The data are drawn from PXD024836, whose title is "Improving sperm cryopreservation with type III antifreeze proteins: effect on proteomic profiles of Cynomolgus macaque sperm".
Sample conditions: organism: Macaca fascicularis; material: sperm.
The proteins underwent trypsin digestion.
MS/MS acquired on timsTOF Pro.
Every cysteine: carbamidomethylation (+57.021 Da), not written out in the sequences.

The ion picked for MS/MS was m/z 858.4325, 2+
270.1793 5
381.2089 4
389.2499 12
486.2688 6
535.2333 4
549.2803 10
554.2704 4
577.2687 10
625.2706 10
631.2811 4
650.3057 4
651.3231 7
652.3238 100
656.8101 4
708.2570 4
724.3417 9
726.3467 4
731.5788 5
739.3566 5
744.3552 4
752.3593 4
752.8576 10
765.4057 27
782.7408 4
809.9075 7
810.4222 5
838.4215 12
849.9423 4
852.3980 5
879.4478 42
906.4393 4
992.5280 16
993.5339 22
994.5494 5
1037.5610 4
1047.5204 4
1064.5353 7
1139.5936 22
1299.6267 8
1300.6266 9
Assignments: 381.2089 y3, 652.3238 y6, 765.4057 y7, 879.4478 y8, 992.5280 y9, 1139.5936 y10, 1299.6267 y11, 752.3593 y13^2, 270.1793 b3, 577.2687 b5, 724.3417 b6, 1047.5204 b9-NH3, 549.2803 a5, 1300.6266 y11 iso1
Possible identities:
#1 VLGFCFLNLPSSFSK [confident, 99%]
Modified residues: only the fixed ones; Elemental formula: C81H122N18O21S; Theoretical neutral mass: 1714.8753 Da; Mass error: -14.5 ppm; Share of listed intensity explained: 62%; Measured neutral mass: 1714.850 Da